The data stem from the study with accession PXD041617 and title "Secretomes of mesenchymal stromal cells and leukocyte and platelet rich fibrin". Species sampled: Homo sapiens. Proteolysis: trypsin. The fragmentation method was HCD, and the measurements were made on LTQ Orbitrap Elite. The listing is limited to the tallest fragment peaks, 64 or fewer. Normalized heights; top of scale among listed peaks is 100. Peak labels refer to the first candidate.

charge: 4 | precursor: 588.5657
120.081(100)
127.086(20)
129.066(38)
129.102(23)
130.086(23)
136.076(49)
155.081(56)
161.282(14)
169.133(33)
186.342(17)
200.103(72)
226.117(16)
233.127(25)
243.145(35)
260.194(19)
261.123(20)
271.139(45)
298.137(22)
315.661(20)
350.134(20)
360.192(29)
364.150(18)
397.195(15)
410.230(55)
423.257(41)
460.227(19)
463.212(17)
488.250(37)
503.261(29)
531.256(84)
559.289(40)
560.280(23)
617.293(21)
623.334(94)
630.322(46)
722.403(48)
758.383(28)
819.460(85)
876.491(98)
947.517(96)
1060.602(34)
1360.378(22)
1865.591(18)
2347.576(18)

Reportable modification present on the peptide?
No, there is none to report.

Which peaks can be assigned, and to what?
y2 +LK = 260.194; y3 +Y = 423.257; y5 +AE = 623.334; y6 +V = 722.403; y7 +P = 819.460; y7^2+ = 410.230; y8 +G = 876.491; y9 +A = 947.517; y10 +L = 1060.602; b2 +AG = 129.066; b3 +A = 200.103; b4 +A = 271.139; b6 +PY = 531.256; b7 +V = 630.322; b8 +Q = 758.383; y1-H2O = 129.102; y1-NH3 = 130.086; a4 = 243.145; a6 = 503.261; internal GP-CO = 127.086; internal GP = 155.081; internal AGP = 226.117; internal PY-CO = 233.127; internal PY = 261.123; internal FDS = 350.134; internal PYV = 360.192; internal AEY = 364.150; internal PYVQ = 488.250; internal PYVQA = 559.289; imm(F) = 120.081; imm(Y) = 136.076

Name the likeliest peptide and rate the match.
AGAAPYVQAFDSLLAGPVAEYLK [99%]

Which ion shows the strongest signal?
m/z 120.081 is due to imm(F), that is, the immonium ion of phenylalanine.

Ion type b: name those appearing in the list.
b2, b3, b4, b6, b7 and b8.

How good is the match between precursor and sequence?
The expected m/z is 588.5625, making the error +5.4 ppm.

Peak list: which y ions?
y2, y3, y5, y6, y7, y8, y9 and y10.